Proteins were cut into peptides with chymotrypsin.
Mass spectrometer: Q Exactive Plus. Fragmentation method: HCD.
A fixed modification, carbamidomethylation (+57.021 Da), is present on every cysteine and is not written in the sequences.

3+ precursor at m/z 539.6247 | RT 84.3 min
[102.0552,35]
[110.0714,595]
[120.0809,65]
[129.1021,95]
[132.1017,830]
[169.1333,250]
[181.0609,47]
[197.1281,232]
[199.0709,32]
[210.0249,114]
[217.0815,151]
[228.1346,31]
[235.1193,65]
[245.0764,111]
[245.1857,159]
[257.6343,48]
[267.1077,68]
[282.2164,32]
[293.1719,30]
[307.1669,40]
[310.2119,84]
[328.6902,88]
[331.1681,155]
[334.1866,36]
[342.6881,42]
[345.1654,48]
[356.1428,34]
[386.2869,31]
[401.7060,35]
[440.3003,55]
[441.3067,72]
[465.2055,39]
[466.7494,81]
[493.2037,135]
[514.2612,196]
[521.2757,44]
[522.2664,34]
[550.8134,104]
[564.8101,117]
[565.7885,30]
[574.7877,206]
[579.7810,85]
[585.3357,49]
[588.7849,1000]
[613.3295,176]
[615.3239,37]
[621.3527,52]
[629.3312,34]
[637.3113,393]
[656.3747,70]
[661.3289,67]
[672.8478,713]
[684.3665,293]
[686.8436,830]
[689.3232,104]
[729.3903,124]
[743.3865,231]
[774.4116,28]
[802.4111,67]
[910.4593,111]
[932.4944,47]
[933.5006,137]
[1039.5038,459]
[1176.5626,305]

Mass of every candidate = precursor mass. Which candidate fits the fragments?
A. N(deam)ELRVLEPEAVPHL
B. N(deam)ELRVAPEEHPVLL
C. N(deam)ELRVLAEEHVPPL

Option: B; peptide: N(deam)ELRVAPEEHPVLL.

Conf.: near certain, 98%
Peak labels: {"immonium E": 102.0552, "immonium H": 110.0714, "y1": 132.1017, "internal PV-CO": 169.1333, "internal PV": 197.1281, "a2": 217.0815, "internal HP": 235.1193, "b2": 245.0764, "y2": 245.1857, "b4++": 257.6343, "internal EH": 267.1077, "b5++": 307.1669, "internal PVL": 310.2119, "internal HPV": 334.1866, "b6++": 342.6881, "internal PEE": 356.1428, "internal LRVA": 440.3003, "y4": 441.3067, "internal PEEH": 493.2037, "b4": 514.2612, "b10-H2O++": 579.7810, "a5": 585.3357, "b10++": 588.7849, "b5": 613.3295, "y11-H2O++": 621.3527, "b11++": 637.3113, "a6": 656.3747, "b6": 684.3665, "b12++": 686.8436, "internal PEEHPV": 689.3232, "b13++": 743.3865, "b8": 910.4593, "y8": 933.5006, "b9": 1039.5038, "b10": 1176.5626}